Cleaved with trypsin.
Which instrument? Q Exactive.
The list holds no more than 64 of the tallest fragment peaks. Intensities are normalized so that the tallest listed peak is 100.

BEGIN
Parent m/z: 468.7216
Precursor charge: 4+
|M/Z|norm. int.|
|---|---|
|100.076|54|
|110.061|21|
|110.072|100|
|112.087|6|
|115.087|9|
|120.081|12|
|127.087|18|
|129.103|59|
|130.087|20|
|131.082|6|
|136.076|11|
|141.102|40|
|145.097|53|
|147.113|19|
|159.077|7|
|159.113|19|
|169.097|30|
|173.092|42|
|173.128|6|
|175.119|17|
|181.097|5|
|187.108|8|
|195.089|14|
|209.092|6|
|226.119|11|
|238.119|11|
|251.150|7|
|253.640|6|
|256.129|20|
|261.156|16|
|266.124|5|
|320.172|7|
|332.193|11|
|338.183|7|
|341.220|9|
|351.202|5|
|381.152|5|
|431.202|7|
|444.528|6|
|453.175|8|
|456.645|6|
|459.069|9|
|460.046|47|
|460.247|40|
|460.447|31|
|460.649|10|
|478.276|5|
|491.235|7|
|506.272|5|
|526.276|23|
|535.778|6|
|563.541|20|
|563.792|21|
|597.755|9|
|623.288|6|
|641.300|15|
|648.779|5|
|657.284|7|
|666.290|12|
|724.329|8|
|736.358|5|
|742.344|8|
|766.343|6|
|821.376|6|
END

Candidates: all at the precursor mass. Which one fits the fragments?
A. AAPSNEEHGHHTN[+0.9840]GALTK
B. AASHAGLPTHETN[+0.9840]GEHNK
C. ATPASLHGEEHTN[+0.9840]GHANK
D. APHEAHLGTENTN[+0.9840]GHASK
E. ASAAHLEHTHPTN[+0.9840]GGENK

Answer: C, ATPASLHGEEHTN[+0.9840]GHANK.

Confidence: 0.99
Peak labels: 110.07 is imm(H); 129.10 is y(1)-H2O; 130.09 is y(1)-NH3; 131.08 is y(2)++; 145.10 is a(2); 147.11 is y(1); 173.09 is b(2); 238.12 is int PAS-H2O; 256.13 is int PAS; 261.16 is y(2); 266.12 is int GHA; 320.17 is int SLH-H2O; 332.19 is y(3); 338.18 is int SLH; 381.15 is int N[+0.9840]GHA; 431.20 is y(8)-H2O++; 444.53 is y(12)+++; 453.18 is int HGEE; 506.27 is int PASLH; 526.28 is y(5); 597.76 is y(11)++; 641.30 is y(6); 657.28 is y(12)-H2O++; 666.29 is y(12)++; 724.33 is y(7)-H2O; 742.34 is y(7); 766.34 is y(14)++